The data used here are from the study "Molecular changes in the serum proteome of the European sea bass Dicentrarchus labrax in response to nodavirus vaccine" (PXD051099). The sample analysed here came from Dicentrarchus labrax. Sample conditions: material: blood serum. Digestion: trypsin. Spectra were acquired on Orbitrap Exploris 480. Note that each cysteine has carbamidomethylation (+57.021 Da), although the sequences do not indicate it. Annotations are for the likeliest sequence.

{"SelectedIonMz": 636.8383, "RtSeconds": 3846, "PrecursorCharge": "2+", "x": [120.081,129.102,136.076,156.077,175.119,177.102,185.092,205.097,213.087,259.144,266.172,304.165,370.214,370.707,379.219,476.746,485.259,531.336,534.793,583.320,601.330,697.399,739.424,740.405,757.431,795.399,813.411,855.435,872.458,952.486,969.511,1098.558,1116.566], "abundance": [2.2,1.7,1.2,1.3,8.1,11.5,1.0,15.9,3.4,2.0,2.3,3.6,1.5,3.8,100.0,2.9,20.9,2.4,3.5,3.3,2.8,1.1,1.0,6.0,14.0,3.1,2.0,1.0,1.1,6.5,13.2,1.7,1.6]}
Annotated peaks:
- 120.081: imm F
- 175.119: y1
- 177.102: a2
- 185.092: int PD-CO
- 205.097: b2
- 213.087: int PD
- 304.165: b3
- 370.214: y6-H2O^2
- 370.707: y6-NH3^2
- 379.219: y6^2
- 476.746: y8-NH3^2
- 485.259: y8^2
- 531.336: y4
- 534.793: y9^2
- 583.320: int PESLR
- 739.424: y6-H2O
- 740.405: y6-NH3
- 757.431: y6
- 855.435: y7-NH3
- 872.458: y7
- 952.486: y8-NH3
- 969.511: y8
- 1098.558: b10
Match: GFVPDPESLRR, very high, 99%
Monoisotopic mass: 1271.6622 Da | Precursor error: -0.1 ppm | Cleavages seen: 6 of 10 | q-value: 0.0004 | Measured neutral mass: 1271.662 Da | Termini: one end was not made by the enzyme